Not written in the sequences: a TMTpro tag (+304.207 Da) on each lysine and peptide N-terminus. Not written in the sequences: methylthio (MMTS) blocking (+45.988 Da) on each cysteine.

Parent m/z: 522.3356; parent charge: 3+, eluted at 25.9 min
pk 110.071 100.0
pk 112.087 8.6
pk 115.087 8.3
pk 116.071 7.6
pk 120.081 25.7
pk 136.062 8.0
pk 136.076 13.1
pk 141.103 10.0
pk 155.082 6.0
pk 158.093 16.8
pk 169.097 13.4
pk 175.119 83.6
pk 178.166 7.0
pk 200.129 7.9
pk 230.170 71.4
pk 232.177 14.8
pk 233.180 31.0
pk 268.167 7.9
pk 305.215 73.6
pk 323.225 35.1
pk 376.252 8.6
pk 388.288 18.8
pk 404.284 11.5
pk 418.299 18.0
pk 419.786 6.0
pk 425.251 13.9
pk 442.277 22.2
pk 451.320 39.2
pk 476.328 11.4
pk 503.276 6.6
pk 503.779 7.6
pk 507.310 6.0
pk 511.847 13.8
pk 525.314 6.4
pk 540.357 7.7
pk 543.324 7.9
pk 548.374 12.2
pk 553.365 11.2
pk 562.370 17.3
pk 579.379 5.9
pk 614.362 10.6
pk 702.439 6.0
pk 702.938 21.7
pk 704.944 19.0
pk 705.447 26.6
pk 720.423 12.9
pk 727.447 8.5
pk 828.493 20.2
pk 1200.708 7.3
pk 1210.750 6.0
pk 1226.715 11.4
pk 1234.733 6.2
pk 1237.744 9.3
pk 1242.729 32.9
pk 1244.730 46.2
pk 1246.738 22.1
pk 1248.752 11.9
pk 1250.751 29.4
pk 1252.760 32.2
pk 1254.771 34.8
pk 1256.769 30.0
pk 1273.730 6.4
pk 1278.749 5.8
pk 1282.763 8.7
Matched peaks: y1 at 175.119, y4 at 442.277, y5 at 543.324, y6 at 614.362, y7 at 727.447, y8 at 828.493, b2^2 at 419.786, b3^2 at 476.328, b4^2 at 511.847, b5^2 at 562.370, y1-17 at 158.093, y4-17 at 425.251, y5-18 at 525.314, b5-18^2 at 553.365, internal-PAV at 268.167, R-17 immonium at 112.087, whole tag at 305.215
Proposed peptide: KTLATPAVR, probability 99%
Mods: only the fixed ones | Precursor mass error: -6.9 ppm | Measured neutral mass: 1563.985 Da

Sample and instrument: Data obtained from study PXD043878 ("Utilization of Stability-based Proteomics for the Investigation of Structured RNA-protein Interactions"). Organism(s): Homo sapiens. Experimental condition: strain: LNCaP; material: nuclear lysate. Digestion enzyme: trypsin. Which instrument and fragmentation? Orbitrap Exploris 480 and HCD.